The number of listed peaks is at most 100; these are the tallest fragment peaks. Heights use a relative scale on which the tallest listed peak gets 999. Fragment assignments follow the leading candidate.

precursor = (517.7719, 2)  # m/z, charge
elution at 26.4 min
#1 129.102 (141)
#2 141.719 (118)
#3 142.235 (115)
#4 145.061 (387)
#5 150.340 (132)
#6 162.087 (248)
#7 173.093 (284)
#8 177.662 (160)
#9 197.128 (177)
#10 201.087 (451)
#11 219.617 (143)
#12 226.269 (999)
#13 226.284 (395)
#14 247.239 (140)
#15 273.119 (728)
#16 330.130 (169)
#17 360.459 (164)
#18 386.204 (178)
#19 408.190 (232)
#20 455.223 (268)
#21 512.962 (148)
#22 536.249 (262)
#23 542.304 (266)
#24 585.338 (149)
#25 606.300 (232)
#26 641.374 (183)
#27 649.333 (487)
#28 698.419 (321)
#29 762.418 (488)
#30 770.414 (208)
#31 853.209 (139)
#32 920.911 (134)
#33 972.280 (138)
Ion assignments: 408.19 = y3 +M(+15.99)NK; 536.25 = y4 +Q; 649.33 = y5 +I; 762.42 = y6 +L; 145.06 = b2 +SG; 273.12 = b3 +Q; 386.20 = b4 +L; 129.10 = y1-H2O; 585.34 = y5-CH4SO; 698.42 = y6-CH4SO
Rank 1: SGQLIQM(+15.99)NK (90%)
Modified residues: oxidation on M7; Chemical formula: C42H75N13O15S; Calculated monoisotopic mass: 1033.5226 Da; Error: +6.4 ppm; Backbone bonds with an ion: 5 of 8; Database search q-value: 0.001; Source protein: DNA-directed RNA polymerase subunit beta'' (rpoC2, Q7PCJ6); Protein positions: 2620-2628

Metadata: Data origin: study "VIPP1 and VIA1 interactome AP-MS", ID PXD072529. The study covers Synechocystis sp. PCC 6803 and Chlamydomonas reinhardtii. Protease: trypsin. Fragmented by HCD.